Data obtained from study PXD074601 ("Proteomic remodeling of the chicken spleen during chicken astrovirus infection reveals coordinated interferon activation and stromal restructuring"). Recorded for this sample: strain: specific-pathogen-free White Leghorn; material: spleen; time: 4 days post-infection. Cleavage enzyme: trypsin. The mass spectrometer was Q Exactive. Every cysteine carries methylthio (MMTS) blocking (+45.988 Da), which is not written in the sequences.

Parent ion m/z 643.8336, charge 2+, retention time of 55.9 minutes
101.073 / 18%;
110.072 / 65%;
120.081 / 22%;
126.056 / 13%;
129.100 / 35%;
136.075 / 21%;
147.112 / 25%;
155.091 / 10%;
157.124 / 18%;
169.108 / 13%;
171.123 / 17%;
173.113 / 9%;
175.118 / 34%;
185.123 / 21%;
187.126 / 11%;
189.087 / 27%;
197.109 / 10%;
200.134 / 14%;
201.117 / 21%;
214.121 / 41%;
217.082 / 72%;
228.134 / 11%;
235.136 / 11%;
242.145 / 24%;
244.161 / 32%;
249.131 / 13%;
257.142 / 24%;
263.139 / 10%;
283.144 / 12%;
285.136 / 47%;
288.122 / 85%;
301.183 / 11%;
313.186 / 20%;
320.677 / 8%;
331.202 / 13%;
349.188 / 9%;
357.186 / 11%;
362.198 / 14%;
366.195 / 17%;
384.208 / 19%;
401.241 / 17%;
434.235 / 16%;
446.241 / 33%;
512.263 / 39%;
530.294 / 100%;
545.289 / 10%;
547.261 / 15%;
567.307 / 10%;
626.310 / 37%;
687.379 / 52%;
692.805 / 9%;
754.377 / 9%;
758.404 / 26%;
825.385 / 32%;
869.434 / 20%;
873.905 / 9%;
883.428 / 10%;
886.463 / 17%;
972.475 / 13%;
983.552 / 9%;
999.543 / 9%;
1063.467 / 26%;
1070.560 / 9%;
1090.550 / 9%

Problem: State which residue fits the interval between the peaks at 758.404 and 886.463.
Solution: The difference is 128.059, which corresponds to glutamine (Q), residue mass 128.059.

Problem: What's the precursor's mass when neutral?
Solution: 1285.653 Da, from (m/z − 1.00728) × 2.

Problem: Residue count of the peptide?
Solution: A total of 12 residues.

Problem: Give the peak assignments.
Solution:
m/z 147.112: y1
m/z 362.198: y3
m/z 530.294: y5
m/z 758.404: y7
m/z 886.463: y8
m/z 999.543: y9
m/z 217.082: b2
m/z 288.122: b3
m/z 869.434: y8-NH3
m/z 189.087: a2
m/z 313.186: internal-ALQ

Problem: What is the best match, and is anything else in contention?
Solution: {"SEALQIDPANTK": "confident, 99%"}

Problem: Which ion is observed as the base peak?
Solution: m/z: 530.294 | Ion: y5 | Description: the last 5 residues (PANTK), charge 1+

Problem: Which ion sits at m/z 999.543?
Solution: The signal at m/z 999.543 corresponds to y9, namely the last 9 residues (LQIDPANTK), charge 1+.

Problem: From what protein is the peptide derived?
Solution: Peptidyl-prolyl cis-trans isomerase D (PPID, E1BXG9), residues 297 to 308.

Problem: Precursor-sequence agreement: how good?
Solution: Since the calculated m/z is 643.8330, the error works out to +1.0 ppm.